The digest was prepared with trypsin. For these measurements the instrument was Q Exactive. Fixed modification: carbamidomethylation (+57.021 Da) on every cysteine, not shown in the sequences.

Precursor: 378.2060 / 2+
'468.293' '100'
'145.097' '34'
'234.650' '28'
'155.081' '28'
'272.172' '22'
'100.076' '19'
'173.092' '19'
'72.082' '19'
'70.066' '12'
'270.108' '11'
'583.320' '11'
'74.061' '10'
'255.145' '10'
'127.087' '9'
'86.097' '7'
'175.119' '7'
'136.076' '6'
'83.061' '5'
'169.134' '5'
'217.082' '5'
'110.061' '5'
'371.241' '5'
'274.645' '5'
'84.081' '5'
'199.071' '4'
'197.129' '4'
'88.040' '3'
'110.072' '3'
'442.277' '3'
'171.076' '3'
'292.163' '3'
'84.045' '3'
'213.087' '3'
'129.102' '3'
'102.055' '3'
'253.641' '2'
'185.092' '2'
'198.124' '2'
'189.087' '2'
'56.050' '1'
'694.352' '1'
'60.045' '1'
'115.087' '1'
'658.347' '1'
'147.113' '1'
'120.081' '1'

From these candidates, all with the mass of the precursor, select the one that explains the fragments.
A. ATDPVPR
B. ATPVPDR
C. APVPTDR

The answer is A. Tally of matched b and y ions: 8 for A, 4 for B and 1 for C.

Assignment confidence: confident
Marked peaks:
468.29  y(4)
145.10  a(2)
234.65  y(4)++
155.08  b(2)-H2O
272.17  y(2)
173.09  b(2)
72.08  imm(V)
70.07  imm(P)
270.11  b(3)-H2O
583.32  y(5)
74.06  imm(T)
255.15  y(2)-NH3
175.12  y(1)
169.13  internal PV-CO
217.08  internal TD
371.24  y(3)
199.07  internal TD-H2O
197.13  internal PV
88.04  imm(D)
292.16  y(5)++
213.09  internal DP
185.09  internal DP-CO
189.09  internal TD-CO